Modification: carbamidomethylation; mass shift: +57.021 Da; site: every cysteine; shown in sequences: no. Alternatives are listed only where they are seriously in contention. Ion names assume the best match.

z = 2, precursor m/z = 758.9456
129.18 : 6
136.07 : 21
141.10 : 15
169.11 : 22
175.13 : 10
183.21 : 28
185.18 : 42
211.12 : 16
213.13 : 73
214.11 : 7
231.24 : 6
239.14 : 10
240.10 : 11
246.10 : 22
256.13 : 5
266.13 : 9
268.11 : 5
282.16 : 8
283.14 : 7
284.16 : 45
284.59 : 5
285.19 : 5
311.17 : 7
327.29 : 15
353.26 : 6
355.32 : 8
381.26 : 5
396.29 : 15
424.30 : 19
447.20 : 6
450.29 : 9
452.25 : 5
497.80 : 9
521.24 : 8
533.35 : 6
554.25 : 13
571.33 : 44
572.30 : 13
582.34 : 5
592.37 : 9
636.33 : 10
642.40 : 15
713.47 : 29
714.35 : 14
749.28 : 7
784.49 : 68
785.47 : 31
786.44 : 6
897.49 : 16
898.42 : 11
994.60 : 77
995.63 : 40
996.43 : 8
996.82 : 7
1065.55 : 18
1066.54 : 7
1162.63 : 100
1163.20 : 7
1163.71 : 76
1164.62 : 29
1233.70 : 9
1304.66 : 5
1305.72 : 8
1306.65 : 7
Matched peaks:
175.13: y1
246.10: y2
571.33: y5
642.40: y6
713.47: y7
784.49: y8
897.49: y9
994.60: y10
497.80: y10^2+
1065.55: y11
533.35: y11^2+
1162.63: y12
1233.70: y13
1304.66: y14
213.13: b2
284.16: b3
355.32: b4
452.25: b5
554.25: y5-17
266.13: b3-18
185.18: a2
256.13: a3
327.29: a4
424.30: a5
592.37: a7
572.30: y5 isotope
714.35: y7 isotope
785.47: y8 isotope
898.42: y9 isotope
995.63: y10 isotope
1066.54: y11 isotope
Candidate: VLAAPAPIAAAPVEAR, 99%
Formula: C69H117N19O19 | Calculated monoisotopic mass: 1515.8773 Da | Share of listed intensity explained: 66% | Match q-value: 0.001 | Source protein: Chitinase (CHLRE_10g458350v5, A0A2K3DBP7) | Protein positions: 869-884 | Precursor neutral mass: 1515.877 Da | Residues whose order the peaks leave open: V1-L2, P12-E14

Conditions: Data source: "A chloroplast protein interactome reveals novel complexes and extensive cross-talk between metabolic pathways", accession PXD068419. The sample under study is from Chlamydomonas reinhardtii. The sample: material: cells; genotype: expressing Venus-3xFLAG-tagged chloroplast protein; treatment: anti-FLAG affinity purification; medium: TP medium, air bubbling, 150 umol photons m-2 s-1 light; extract: FLAG pull-down eluate, in-gel tryptic digest. Proteins were subjected to digestion with trypsin. Analysis was carried out on Orbitrap Fusion Lumos. Fragment masses are of low resolution, good to about 0.5 m/z.